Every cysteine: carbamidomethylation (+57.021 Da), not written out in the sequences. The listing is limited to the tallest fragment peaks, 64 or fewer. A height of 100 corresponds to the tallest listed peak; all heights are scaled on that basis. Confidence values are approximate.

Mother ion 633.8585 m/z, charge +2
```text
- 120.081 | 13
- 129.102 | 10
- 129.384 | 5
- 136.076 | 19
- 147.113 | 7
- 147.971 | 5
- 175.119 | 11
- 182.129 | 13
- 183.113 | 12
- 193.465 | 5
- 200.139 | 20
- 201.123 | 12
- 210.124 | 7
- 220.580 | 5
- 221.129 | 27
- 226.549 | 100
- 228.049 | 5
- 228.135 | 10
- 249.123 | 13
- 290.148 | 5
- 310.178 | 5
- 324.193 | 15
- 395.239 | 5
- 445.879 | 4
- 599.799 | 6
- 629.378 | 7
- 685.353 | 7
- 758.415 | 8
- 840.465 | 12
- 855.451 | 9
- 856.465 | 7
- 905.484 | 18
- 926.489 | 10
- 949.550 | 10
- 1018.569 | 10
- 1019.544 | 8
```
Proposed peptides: {"QVLAGLFEVYK": 0.99}
Formula: C61H95N13O16 | Calculated monoisotopic mass: 1265.7020 Da | Mass error: +0.4 ppm | Matched intensity: 32% | Cleavages seen: 6 of 10 | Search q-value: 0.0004 | Source protein: 3-beta hydroxysteroid dehydrogenase/isomerase domain-containing protein (FOMPIDRAFT_1032342, S8DV93) | Position in protein: 178-188 | Neutral mass: 1265.702 Da
Explained peaks: 147.113 [y1], 310.178 [y2], 685.353 [y5], 855.451 [y7], 926.489 [y8], 228.135 [b2], 129.102 [y1-H2O], 210.124 [b2-H2O], 324.193 [b3-NH3], 840.465 [b8-H2O], 200.139 [a2], 120.081 [imm(F)], 136.076 [imm(Y)]

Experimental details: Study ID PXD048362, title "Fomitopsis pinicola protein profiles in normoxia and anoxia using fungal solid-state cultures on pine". Biological source: Fomitopsis pinicola. Protein cleavage by trypsin. The mass spectrometer was Orbitrap Exploris 480.